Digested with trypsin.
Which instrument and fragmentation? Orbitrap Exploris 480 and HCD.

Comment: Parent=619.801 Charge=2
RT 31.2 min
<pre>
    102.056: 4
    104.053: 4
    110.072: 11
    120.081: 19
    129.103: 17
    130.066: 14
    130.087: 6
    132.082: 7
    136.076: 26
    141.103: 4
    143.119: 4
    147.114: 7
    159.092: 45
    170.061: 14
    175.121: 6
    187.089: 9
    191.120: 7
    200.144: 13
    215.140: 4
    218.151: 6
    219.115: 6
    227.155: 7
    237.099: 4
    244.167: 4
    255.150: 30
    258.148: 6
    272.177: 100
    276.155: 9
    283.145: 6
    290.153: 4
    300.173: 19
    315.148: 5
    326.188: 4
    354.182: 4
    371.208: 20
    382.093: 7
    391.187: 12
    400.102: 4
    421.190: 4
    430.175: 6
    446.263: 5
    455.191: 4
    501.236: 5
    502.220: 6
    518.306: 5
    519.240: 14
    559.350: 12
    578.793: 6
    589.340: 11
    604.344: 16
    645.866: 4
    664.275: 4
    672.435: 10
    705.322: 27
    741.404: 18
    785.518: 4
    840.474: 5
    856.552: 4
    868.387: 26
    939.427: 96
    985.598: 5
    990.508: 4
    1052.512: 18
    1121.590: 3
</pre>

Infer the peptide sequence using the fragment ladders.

The neutral mass calculated from the precursor m/z 619.801 and charge 2+ is 1237.587 Da.

y ladder (C-terminus first), start = water + proton (19.018):
y1 147.114: +128.096 = K
y2 276.155: +129.041 = E
y3 391.187: +115.032 = D
y4 519.240: +128.053 = Q
y5 705.322: +186.082 = W
y6 868.387: +163.065 = Y
y7 939.427: +71.040 = A
y8 1052.512: +113.085 = L/I
MH+ - last y ion: 186.08 = W

b ions in order from the N-terminus, measured from a proton (1.007):
b2 300.173: +299.166 = a gap, perhaps L/I + W
b3 371.208: +71.035 = A

Result: WIAYWQDEK, 1237.577 Da (calculated). The ladders do not distinguish L from I.

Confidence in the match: high
Fragment assignments:
y1 147.114
y2 276.155
y3 391.187
y4 519.240
y5 705.322
y6 868.387
y7 939.427
y8 1052.512
b2 300.173
b3 371.208
y1-H2O 129.103
y1-NH3 130.087
y2-H2O 258.148
y4-H2O 501.236
y4-NH3 502.220
a2 272.177
internal-WQ 315.148
internal-AYW 421.190
internal-WQD 430.175
imm E 102.056
imm Y 136.076
imm W 159.092